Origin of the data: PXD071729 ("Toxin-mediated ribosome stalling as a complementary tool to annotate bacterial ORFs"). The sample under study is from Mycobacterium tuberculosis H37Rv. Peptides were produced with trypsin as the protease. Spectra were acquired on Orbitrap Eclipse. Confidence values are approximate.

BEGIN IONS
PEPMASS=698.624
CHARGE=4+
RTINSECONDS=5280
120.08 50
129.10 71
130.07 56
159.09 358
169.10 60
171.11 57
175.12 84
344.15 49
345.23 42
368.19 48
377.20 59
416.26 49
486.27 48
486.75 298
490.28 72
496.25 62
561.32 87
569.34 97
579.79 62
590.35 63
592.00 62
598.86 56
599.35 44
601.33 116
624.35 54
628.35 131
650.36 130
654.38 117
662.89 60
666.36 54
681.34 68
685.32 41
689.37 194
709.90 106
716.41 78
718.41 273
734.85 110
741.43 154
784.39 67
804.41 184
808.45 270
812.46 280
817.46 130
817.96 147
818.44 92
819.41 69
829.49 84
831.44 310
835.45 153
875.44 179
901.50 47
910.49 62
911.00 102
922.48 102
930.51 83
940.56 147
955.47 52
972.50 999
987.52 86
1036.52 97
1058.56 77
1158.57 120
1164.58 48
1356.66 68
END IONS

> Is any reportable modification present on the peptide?
Negative.

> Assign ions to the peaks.
175.12 (y1 +R), 377.20 (y3 +AM), 490.28 (y4 +L), 561.32 (y5 +A), 689.37 (y6 +Q), 804.41 (y7 +D), 875.44 (y8 +A), 972.50 (y9 +P), 486.75 (y9++), 1158.57 (y10 +W), 579.79 (y10++), 1356.66 (y12 +PT), 486.27 (b4), 628.35 (b6 +AA), 741.43 (b7 +L), 812.46 (b8 +A), 940.56 (b9 +K), 590.35 (b12++ +PAA), 654.38 (b13++ +Q), 718.41 (b14++ +Q), 817.46 (b16++ +PT), 910.49 (b17++ +W), 955.47 (y9-NH3), 709.90 (b14-NH3++), 808.45 (b16-H2O++), 901.50 (b17-H2O++), 169.10 (internal-PA), 368.19 (internal-PAAQ), 496.25 (internal-PAAQQ), 159.09 (imm W), 817.96 (b16++ isotope), 911.00 (b17++ isotope)

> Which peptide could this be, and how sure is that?
1. TRLDAALAKPAAQQPTWPADQALAMR (confident, 99%)

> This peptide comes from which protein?
Phospho-2-dehydro-3-deoxyheptonate aldolase AroG (aroG, O53512), residues 24 to 49.

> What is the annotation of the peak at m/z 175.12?
The peak at m/z 175.12 is the ion y1, which here means the last residue (R), charge 1+.

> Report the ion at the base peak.
The peak at m/z 972.50 belongs to y9, i.e. the last 9 residues (PADQALAMR), charge 1+.

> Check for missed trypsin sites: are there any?
1 skipped, after R2.